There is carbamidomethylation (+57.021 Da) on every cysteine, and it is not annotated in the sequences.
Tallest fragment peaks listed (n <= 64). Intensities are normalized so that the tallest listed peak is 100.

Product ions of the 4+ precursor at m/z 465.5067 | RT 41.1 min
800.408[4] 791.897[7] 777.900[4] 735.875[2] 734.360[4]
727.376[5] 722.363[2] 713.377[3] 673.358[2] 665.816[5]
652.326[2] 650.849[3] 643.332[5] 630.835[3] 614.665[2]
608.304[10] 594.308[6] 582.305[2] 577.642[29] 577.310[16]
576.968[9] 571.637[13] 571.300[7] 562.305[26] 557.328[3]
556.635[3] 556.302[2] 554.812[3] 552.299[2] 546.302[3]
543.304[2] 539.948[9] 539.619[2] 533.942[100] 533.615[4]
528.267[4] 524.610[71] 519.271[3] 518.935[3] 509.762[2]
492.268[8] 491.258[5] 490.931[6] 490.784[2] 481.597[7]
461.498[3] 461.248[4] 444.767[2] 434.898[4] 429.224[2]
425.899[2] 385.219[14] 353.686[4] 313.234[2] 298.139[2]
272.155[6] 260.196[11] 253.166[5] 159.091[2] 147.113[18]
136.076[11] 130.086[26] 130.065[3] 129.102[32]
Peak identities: 147.113 (y1) | 260.196 (y2) | 557.328 (y5) | 492.268 (y11³⁺) | 385.219 (b3) | 571.300 (b4) | 734.360 (b5) | 509.762 (b7²⁺) | 434.898 (b9³⁺) | 490.931 (b11³⁺) | 800.408 (b12²⁺) | 533.942 (b12³⁺) | 571.637 (b13³⁺) | 129.102 (y1-H2O) | 130.086 (y1-NH3) | 490.784 (y8-NH3²⁺) | 554.812 (y9-NH3²⁺) | 253.166 (b2-NH3) | 643.332 (b9-NH3²⁺) | 727.376 (b11-NH3²⁺) | 791.897 (b12-NH3²⁺) | 543.304 (a4) | 461.248 (precursor-NH3⁴⁺) | 298.139 (int. PAE) | 136.076 (imm. Y) | 159.091 (imm. W) | 461.498 (precursor-NH3⁴⁺ isotope)
Top candidate: IRDWYQRQRPAEIK
Posterior probability: 99%
PTMs: none; Formula: C83H131N27O22; Calculated monoisotopic mass: 1857.9962 Da; Precursor mass error: +0.8 ppm; Intensity explained: 53%; Source protein: Keratin, type I cytoskeletal 14 (KRT14, P02533); Position in protein: 147-160; Taxon: Homo sapiens; Measured neutral mass: 1857.998 Da

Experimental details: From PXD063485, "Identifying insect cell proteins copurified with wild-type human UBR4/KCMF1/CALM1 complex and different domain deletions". Biological source: Trichoplusia ni. Human UBR4/KCMF1/CALM1 E4 ubiquitin ligase complexes (wild type and deletions of the KCMF1 ZZ-DZB domain, the UBR4 BS2 domain or the UBR4 UBL domain) were purified from insect cells. LC-MS identified insect proteins that copurify with the complexes, looking for proteins lost on domain deletion. Digests with three proteases were used to map the native N-termini of the copurified proteins. Each run is a combined search result covering several complex variants. Sample conditions: strain: High Five cells; material: purified recombinant human UBR4/KCMF1/CALM1 complex with copurified insect proteins; extract: HisTrap affinity and size-exclusion purification. The protein sample was treated with trypsin for digestion. The fragmentation method was HCD, and the measurements were made on Orbitrap Exploris 480.